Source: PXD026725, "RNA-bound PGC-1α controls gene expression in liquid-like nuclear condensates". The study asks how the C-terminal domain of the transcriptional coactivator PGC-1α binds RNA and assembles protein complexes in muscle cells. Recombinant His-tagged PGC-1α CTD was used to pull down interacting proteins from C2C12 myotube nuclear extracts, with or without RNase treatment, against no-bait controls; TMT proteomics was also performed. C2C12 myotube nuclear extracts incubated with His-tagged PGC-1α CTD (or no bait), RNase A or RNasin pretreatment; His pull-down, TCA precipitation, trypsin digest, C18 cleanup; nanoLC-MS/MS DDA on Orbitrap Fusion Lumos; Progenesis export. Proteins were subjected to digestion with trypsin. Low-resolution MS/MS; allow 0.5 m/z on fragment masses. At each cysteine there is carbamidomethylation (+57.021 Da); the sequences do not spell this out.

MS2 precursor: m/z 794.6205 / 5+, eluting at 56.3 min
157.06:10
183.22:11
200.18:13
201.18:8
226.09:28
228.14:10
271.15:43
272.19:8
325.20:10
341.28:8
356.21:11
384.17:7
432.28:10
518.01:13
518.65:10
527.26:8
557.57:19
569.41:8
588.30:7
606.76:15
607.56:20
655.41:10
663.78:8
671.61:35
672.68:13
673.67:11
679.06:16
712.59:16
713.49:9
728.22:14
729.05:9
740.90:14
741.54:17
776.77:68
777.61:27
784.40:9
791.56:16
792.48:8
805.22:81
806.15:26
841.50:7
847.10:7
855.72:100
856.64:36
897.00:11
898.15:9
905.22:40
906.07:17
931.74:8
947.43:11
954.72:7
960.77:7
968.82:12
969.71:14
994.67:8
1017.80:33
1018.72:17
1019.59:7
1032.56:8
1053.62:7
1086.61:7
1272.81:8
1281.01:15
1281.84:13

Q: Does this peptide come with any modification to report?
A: No, none to report.

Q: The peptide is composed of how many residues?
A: It has 37 residues.

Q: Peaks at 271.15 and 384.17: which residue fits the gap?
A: Observed difference: 113.02. Matching residue: leucine or isoleucine (L/I). Residue mass: 113.08.

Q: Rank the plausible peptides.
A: GVNIGGAGSYIYEKPQTEAPQVTGPIEVPVVRTEERK
Match confidence: 0.99

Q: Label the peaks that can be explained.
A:
855.72 y15^2
805.22 y14^2
776.77 y13^2
271.15 b3
905.22 y16^2
671.61 y11^2
1017.80 y18^2
557.57 y9^2
679.06 y18^3
1281.01 y23^2
606.76 y10^2
728.22 y12^2
968.82 b19^2
356.21 a4
897.00 y24^3
157.06 b2
432.28 y3
569.41 b7
1086.61 y28^3
384.17 b4

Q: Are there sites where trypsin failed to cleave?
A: The count is 2, after R32 and R36.

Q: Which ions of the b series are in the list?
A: b2, b3, b4, b7 and b19.